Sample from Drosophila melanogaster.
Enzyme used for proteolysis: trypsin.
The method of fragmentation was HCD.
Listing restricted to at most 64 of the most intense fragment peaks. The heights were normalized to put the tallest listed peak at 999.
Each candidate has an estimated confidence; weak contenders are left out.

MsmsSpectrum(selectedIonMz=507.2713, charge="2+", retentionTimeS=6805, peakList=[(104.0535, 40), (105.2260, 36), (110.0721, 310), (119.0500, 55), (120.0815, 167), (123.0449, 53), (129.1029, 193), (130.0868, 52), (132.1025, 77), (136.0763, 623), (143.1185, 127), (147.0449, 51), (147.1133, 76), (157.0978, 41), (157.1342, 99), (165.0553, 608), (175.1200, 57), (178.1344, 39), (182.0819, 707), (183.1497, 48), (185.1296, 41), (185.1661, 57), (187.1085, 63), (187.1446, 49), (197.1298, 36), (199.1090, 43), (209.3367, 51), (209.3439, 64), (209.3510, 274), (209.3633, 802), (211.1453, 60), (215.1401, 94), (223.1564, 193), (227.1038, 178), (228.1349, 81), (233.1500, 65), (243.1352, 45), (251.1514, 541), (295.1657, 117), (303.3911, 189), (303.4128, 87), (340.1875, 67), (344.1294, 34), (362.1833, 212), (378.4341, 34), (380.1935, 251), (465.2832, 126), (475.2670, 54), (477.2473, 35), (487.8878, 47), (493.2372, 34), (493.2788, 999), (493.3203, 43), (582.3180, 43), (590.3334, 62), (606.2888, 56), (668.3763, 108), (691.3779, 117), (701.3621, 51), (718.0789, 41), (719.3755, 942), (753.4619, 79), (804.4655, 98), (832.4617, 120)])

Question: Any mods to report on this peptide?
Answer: No, nothing to report.

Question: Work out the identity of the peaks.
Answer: 182.0819 y(1)+, 295.1657 y(2)+, 251.1514 b(2)+, 380.1935 b(3)+, 493.2788 b(4)+, 590.3334 b(5)+, 719.3755 b(6)+, 832.4617 b(7)+, 362.1833 b(3)-H2O+, 475.2670 b(4)-H2O+, 701.3621 b(6)-H2O+, 223.1564 a(2)+, 465.2832 a(4)+, 691.3779 a(6)+, 804.4655 a(7)+, 183.1497 internal LP-CO, 199.1090 internal PE-CO, 211.1453 internal LP, 215.1401 internal LE-CO, 227.1038 internal PE, 243.1352 internal LE, 340.1875 internal ELP, 110.0721 Imm-H, 136.0763 Imm-Y

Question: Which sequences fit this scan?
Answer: HLELPEIY
Certainty: 99%

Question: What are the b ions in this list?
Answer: b2, b3, b4, b5, b6 and b7.

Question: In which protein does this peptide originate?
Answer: GH05406p (mRpS30, Q9VXP3), residues 488 to 495.

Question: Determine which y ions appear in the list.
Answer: y1 and y2.

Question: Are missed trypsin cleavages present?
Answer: Missed cleavages: none.